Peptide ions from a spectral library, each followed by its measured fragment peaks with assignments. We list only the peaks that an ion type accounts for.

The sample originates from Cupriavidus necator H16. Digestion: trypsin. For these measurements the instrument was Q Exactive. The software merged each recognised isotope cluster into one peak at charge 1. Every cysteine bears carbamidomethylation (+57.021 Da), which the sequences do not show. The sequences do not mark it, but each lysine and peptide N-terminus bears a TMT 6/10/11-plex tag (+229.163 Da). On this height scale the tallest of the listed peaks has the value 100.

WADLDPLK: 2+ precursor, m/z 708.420
> 230.172   99 = whole tag
> 376.278   52 = y(1)
> 388.257   9 = a(1)
> 416.252   18 = b(1)
> 487.287   8 = b(2)
> 489.362   6 = y(2)
> 586.415   100 = y(3)
> 602.316   39 = b(3)
> 701.442   6 = y(4)
> 715.399   6 = b(4)
> 814.529   7 = y(5)
> 830.427   61 = b(5)
> 929.553   4 = y(6)
> 1000.590   6 = y(7)
> 1040.561   3 = b(7)
> 1415.834   73 = precursor
Match probability: 0.99

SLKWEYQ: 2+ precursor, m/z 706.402
> 101.072   2 = imm(Q)
> 136.077   8 = imm(Y)
> 147.077   8 = y(1)
> 159.093   3 = imm(W)
> 230.172   61 = whole tag
> 289.209   3 = a(1)
> 310.142   4 = y(2)
> 317.204   9 = b(1)
> 402.293   3 = a(2)
> 430.289   6 = b(2)
> 759.554   5 = a(3)
> 787.549   11 = b(3)
> 945.634   10 = a(4)
> 973.627   8 = b(4)
> 982.524   3 = y(5)
> 1074.677   13 = a(5)
> 1095.606   2 = y(6)
> 1102.672   41 = b(5)
> 1237.740   9 = a(6)
> 1265.735   10 = b(6)
> 1411.801   100 = precursor
Match probability: 0.95

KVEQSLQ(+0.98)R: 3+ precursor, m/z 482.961
> 101.072   3 = imm(Q)
> 102.056   5 = imm(E)
> 112.088   6 = imm(R-NH3)
> 158.093   7 = y(1)-NH3
> 175.120   35 = y(1)
> 230.171   31 = whole tag
> 287.136   2 = y(2)-NH3
> 504.280   2 = y(4)
> 559.436   6 = a(1)
> 587.431   6 = b(1)
> 632.337   4 = y(5)
> 658.504   4 = a(2)
> 686.501   3 = b(2)
> 761.380   2 = y(6)
> 787.547   3 = a(3)
> 815.542   9 = b(3)
> 860.449   3 = y(7)
> 915.607   4 = a(4)
> 943.602   10 = b(4)
> 1002.638   7 = a(5)
> 1012.622   6 = b(5)-H2O
> 1030.633   20 = b(5)
> 1115.721   5 = a(6)
> 1143.717   5 = b(6)
> 1272.757   6 = b(7)
> 1446.873   100 = precursor
Match probability: 0.99

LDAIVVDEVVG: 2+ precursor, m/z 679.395
> 102.056   23 = imm(E)
> 157.098   2 = y(2)-H2O
> 171.150   7 = int. VV-CO
> 175.109   11 = y(2)
> 185.129   2 = int. AI
> 187.108   4 = int. VD-CO
> 199.145   6 = int. VV
> 201.124   5 = int. EV-CO
> 215.104   16 = int. VD
> 217.083   4 = int. DE-CO
> 229.119   4 = int. EV
> 230.171   28 = whole tag
> 245.078   26 = int. DE
> 314.172   12 = int. VVD
> 315.260   3 = a(1)
> 343.255   6 = b(1)
> 344.147   11 = int. VDE
> 458.283   18 = b(2)
> 501.324   2 = a(3)
> 529.320   29 = b(3)
> 614.413   6 = a(4)
> 642.404   100 = b(4)
> 713.476   3 = a(5)
> 741.473   100 = b(5)
> 840.541   26 = b(6)
> 955.568   42 = b(7)
> 1084.610   39 = b(8)
Match probability: 0.99

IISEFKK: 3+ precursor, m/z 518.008
> 102.056   7 = imm(E)
> 120.082   28 = imm(F)
> 230.171   100 = whole tag
> 315.261   17 = a(1)
> 343.256   23 = b(1)
> 376.277   45 = y(1)
> 456.340   8 = b(2)
> 672.418   6 = b(4)
> 880.605   10 = y(3)
> 1009.650   4 = y(4)
> 1096.679   21 = y(5)
> 1209.763   29 = y(6)
Match probability: 0.98

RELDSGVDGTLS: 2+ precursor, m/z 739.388
> 102.056   3 = imm(E)
> 112.088   4 = imm(R-NH3)
> 187.145   7 = int. TL-CO
> 201.125   3 = y(2)-H2O
> 215.140   5 = int. TL
> 219.135   10 = y(2)
> 230.171   47 = whole tag
> 256.094   4 = int. DGT-H2O
> 274.104   5 = int. DGT
> 542.289   5 = b(8)-H2O++
> 677.865   4 = b(11)-H2O++
> 726.399   5 = b(4)-NH3
> 743.428   50 = b(4)
> 813.429   3 = b(5)-NH3
> 870.454   7 = b(6)-NH3
> 887.482   18 = b(6)
> 958.554   22 = a(7)
> 986.549   15 = b(7)
> 1101.578   100 = b(8)
> 1158.599   44 = b(9)
> 1231.651   37 = a(10)
> 1241.636   46 = b(10)-H2O
> 1259.645   32 = b(10)
> 1344.735   6 = a(11)
> 1372.732   6 = b(11)
Match probability: 0.99